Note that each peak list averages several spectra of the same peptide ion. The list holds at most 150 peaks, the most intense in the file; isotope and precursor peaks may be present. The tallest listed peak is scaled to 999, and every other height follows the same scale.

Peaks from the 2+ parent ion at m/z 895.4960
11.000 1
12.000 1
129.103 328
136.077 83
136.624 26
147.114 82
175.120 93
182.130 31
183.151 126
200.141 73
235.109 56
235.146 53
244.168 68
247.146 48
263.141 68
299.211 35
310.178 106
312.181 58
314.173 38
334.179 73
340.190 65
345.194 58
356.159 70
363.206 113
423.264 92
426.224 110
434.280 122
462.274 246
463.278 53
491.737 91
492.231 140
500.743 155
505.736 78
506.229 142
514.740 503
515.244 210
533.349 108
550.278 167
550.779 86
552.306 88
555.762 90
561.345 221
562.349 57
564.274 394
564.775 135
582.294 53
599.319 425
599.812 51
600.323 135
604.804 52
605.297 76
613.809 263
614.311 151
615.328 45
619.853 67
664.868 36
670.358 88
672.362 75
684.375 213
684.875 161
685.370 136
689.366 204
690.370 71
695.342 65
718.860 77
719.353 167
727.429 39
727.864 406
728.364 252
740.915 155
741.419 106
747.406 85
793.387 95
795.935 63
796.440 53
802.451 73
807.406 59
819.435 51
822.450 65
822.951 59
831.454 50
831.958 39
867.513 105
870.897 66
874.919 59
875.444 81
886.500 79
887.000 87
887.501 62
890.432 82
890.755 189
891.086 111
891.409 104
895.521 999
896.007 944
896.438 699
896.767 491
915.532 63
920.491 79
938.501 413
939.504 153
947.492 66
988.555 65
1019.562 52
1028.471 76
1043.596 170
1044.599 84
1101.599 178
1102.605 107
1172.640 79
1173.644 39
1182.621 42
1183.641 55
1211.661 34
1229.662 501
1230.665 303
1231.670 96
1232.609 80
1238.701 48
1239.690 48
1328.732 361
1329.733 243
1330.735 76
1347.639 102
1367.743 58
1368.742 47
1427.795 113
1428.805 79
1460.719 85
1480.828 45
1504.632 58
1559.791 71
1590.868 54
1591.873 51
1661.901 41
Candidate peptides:
1. KAYVVGEGALIHELYK (0.99)
Mods: none; Monoisotopic mass: 1788.9774 Da; Intensity explained: 37%; From protein: Ribonucleotide monophosphatase NagD (nagD, P0AF24); Residues: 86-101; Organism: Escherichia coli
Explained peaks:
147.114  y1
310.178  y2
423.264  y3
552.306  y4
689.366  y5
802.451  y6
915.532  y7
1043.596  y9
1172.640  y10
1229.662  y11
1328.732  y12
664.868  y12²⁺
1427.795  y13
1590.868  y14
795.935  y14²⁺
1661.901  y15
831.454  y15²⁺
200.141  b2
363.206  b3
462.274  b4
561.345  b5
747.406  b7
988.555  b10
1238.701  b12
619.853  b12²⁺
1367.743  b13
684.375  b13²⁺
1480.828  b14
740.915  b14²⁺
822.450  b15²⁺
129.103  y1-H2O
1211.661  y11-H2O
182.130  b2-H2O
345.194  b3-H2O
434.280  a4
533.349  a5
886.500  parent-H2O²⁺
334.179  int AYV
136.077  imm. Y
463.278  b4 13C
562.349  b5 13C
684.875  b13²⁺ 13C
685.370  b13²⁺ 13C2
690.370  y5 13C
741.419  b14²⁺ 13C
796.440  y14²⁺ 13C
822.951  b15²⁺ 13C
831.958  y15²⁺ 13C
887.000  parent-H2O²⁺ 13C
887.501  parent-H2O²⁺ 13C2
1044.599  y9 13C
1173.644  y10 13C
1230.665  y11 13C
1231.670  y11 13C2
1239.690  b12 13C
1329.733  y12 13C
1330.735  y12 13C2
1368.742  b13 13C
1428.805  y13 13C
1591.873  y14 13C

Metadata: The sample was taken from Escherichia coli. Fragmented by HCD.